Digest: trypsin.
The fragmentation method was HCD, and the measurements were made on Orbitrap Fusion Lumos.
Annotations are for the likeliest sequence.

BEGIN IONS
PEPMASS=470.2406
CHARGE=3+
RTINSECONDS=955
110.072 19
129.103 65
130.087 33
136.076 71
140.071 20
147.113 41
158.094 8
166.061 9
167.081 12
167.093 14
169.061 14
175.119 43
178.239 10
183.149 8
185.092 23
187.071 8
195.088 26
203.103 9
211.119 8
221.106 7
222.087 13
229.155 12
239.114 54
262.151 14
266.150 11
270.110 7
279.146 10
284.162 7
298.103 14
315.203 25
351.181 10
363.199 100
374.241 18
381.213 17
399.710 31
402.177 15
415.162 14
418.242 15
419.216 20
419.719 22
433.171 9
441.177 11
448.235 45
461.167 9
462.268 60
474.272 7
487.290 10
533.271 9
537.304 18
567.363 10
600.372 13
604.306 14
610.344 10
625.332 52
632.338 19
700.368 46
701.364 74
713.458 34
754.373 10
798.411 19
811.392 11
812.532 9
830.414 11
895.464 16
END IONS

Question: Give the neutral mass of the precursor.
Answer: Result 1407.700 Da; calc: (m/z − 1.00728) × 3.

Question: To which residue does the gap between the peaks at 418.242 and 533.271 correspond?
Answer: Observed 115.029, residue mass 115.027, matched to aspartate (D).

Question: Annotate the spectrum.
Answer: 147.113: y1 +K | 418.242: y3 +DR | 533.271: y4 +D | 604.306: y5 +A | 701.364: y6 +P | 351.181: y6²⁺ | 798.411: y7 +P | 399.710: y7²⁺ | 895.464: y8 +P | 448.235: y8²⁺ | 129.103: y1-H2O | 130.087: y1-NH3 | 203.103: a2 | 266.150: int PPA | 284.162: int PSV | 381.213: int PSVP

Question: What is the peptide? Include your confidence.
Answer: ETPSVPPPADDRK (99%)
Apparently also in the isolation window: EGEYVTSR/2 at m/z 470.72, with 175.119: y1 | 187.071: b2 | 262.151: y2 | 363.199: y3 | 462.268: y4 | 625.332: y5 | 754.373: y6 | 811.392: y7